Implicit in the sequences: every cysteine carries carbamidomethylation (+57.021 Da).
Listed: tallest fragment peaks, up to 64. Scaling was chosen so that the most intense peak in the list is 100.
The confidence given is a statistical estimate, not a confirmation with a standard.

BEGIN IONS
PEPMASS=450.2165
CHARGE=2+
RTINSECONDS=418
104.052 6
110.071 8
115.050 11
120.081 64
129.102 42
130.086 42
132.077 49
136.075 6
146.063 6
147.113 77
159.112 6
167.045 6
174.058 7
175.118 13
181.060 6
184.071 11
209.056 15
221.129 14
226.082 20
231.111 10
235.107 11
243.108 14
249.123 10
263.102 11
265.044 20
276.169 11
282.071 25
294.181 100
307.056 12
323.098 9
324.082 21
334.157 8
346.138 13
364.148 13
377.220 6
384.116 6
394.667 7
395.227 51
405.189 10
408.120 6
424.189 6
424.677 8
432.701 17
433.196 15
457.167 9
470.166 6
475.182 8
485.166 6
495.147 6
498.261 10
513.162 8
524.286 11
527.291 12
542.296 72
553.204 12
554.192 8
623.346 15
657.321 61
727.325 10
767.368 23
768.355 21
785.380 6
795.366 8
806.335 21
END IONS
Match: NQDFTFK (confidence 0.99)
Chemical formula: C41H58N10O13; Mass error: -0.0 ppm; Share of listed intensity explained: 61%; Backbone bonds with an ion: 6 of 6; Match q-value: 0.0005; Measured neutral mass: 898.418 Da; Order not fixed by the main ion series: none
Marked peaks: 147.113 y1 | 294.181 y2 | 395.227 y3 | 542.296 y4 | 657.321 y5 | 785.380 y6 | 243.108 b2 | 129.102 y1-H2O | 130.086 y1-NH3 | 276.169 y2-H2O | 377.220 y3-H2O | 524.286 y4-H2O | 767.368 y6-H2O | 768.355 y6-NH3 | 226.082 b2-NH3 | 221.129 int FT-CO | 231.111 int FT-H2O | 235.107 int DF-CO | 249.123 int FT | 263.102 int DF | 346.138 int DFT-H2O | 364.148 int DFT | 120.081 Imm-F

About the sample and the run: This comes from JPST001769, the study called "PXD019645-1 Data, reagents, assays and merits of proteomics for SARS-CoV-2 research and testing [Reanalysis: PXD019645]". The peptides come from proteins digested with trypsin. Source instrument: Orbitrap Fusion Lumos.